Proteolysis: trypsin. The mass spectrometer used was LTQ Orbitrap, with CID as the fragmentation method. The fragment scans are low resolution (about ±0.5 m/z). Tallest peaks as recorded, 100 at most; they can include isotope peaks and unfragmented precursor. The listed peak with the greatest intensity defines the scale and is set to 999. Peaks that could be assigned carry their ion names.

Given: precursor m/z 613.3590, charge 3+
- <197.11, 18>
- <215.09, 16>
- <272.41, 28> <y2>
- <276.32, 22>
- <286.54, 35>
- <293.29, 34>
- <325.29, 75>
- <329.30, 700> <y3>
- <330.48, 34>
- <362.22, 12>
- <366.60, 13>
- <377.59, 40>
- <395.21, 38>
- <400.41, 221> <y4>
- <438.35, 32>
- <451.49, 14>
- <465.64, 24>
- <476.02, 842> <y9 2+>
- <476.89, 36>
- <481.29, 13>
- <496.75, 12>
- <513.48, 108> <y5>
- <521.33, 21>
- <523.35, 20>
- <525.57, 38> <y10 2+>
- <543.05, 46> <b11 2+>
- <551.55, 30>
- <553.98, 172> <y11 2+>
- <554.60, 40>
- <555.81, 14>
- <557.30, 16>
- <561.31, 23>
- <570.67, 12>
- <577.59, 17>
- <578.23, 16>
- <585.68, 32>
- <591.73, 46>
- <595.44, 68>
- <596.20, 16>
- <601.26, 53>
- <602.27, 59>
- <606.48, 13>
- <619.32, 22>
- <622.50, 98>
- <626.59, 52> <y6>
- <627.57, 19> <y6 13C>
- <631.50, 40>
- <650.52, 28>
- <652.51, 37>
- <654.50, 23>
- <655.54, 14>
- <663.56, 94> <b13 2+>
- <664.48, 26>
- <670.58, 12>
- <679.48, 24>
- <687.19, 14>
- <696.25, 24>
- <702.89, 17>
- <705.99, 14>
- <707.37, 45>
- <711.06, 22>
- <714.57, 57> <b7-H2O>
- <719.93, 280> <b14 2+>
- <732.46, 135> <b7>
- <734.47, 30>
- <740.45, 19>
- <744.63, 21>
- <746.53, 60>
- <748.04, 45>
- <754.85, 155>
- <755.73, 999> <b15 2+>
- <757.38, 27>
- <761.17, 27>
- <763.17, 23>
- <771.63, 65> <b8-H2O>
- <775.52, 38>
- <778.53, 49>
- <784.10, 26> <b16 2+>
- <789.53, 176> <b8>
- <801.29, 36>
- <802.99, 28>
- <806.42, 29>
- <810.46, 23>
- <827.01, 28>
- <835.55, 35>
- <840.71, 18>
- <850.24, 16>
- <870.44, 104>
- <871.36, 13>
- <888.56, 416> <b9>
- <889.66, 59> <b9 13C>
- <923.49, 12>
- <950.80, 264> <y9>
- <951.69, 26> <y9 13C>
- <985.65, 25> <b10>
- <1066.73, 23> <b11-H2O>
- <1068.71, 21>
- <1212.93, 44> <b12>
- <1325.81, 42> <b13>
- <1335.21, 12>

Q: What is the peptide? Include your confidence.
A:
#1 FATADLIGVPVQIIAGPR [secure]